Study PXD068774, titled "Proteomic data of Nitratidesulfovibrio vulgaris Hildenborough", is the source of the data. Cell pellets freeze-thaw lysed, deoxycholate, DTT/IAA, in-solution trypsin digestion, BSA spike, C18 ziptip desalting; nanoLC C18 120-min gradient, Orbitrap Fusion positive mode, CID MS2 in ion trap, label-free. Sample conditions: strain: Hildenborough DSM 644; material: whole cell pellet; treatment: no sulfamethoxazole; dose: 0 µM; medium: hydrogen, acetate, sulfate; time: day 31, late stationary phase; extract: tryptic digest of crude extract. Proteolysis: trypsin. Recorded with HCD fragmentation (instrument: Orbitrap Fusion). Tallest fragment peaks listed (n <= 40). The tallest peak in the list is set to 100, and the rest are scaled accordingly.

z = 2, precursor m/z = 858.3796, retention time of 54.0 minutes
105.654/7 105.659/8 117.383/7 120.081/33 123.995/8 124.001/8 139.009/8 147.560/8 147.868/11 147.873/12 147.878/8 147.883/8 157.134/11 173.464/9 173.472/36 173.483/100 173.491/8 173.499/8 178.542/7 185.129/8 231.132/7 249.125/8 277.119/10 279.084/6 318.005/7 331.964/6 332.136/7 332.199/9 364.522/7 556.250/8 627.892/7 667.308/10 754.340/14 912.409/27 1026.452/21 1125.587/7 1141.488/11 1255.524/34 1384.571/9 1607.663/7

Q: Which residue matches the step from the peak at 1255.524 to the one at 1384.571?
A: Gap 129.047: glutamate (E), residue mass 129.043.

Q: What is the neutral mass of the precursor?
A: 1714.745 Da, i.e. (m/z − 1.00728) × 2.

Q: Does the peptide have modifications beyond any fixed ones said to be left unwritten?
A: No, none.

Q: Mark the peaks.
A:
y5 667.308
y6 +S 754.340
y8 +GT 912.409
y9 +N 1026.452
y10 +D 1141.488
y11 +N 1255.524
y12 +E 1384.571
b2 +AL 185.129
b3 +F 332.199
a2 157.134
Imm-F 120.081

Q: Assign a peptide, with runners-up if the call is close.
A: ALFENDNGTSSEFER - high

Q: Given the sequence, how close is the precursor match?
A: Against the calculated m/z of 858.3790, the error is +0.7 ppm.

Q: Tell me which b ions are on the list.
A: b2 and b3.

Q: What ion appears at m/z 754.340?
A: The peak at m/z 754.340 is the ion y6, which here means the last 6 residues (SSEFER), charge 1+.

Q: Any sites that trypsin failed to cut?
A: Missed sites: 0.